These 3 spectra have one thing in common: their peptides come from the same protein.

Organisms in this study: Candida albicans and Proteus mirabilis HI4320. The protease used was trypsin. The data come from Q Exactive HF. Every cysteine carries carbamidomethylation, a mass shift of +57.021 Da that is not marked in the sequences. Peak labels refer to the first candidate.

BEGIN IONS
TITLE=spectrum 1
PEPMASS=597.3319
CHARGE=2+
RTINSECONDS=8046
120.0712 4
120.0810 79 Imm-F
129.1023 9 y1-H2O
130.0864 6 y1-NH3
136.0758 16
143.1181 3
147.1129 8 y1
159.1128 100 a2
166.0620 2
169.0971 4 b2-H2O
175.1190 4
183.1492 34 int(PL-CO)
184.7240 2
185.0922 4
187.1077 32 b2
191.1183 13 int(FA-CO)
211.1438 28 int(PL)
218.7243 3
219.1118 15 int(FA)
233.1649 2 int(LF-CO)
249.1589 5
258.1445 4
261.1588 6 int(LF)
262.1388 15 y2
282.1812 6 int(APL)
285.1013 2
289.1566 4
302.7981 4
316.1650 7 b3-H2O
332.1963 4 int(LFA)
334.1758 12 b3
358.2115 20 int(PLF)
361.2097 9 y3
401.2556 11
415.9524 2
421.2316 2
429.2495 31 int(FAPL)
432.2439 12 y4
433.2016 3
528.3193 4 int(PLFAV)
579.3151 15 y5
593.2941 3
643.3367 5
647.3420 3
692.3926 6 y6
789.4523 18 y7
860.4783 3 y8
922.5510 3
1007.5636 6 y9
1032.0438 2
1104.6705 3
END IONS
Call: SVFAPLFAVDK - 99%

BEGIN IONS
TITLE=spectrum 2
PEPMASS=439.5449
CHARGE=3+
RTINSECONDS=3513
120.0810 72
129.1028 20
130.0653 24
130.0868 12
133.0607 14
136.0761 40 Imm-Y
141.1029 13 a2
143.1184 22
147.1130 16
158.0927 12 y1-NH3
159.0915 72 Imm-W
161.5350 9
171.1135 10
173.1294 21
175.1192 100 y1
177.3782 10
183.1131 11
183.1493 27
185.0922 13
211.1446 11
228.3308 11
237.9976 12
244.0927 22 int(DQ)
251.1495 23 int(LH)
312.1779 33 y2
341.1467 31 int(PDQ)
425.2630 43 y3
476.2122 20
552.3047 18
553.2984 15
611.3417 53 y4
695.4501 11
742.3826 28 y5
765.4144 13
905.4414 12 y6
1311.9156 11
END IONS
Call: APDQYMWLHR - 99%

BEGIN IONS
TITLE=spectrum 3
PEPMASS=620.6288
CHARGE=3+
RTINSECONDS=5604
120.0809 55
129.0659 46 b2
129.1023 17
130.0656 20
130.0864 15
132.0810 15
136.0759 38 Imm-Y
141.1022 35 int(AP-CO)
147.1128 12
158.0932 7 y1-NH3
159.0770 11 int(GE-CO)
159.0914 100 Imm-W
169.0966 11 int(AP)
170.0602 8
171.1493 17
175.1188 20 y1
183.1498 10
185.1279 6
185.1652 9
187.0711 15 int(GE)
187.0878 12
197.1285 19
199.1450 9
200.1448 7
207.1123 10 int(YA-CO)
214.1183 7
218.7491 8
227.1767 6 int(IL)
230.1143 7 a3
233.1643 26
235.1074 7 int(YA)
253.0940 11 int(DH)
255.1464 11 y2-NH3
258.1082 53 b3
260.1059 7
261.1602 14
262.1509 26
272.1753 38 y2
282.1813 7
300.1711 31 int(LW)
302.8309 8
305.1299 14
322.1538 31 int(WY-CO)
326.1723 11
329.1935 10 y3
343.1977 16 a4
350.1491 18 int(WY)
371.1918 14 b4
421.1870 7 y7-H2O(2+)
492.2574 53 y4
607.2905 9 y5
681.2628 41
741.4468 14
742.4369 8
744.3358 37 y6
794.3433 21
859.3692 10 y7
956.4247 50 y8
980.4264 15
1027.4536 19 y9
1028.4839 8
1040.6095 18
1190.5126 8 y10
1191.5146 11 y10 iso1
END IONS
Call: AGEILWYAPDHDYGPR - 99%

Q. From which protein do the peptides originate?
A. Lipid A biosynthesis acyltransferase (htrB, B4EYY3, Proteus mirabilis).

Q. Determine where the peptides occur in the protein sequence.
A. AGEILWYAPDHDYGPR (191-206), SVFAPLFAVDK (208-218), APDQYMWLHR (284-293).

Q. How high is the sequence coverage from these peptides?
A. Coverage: 37 of 313 residues, 12%.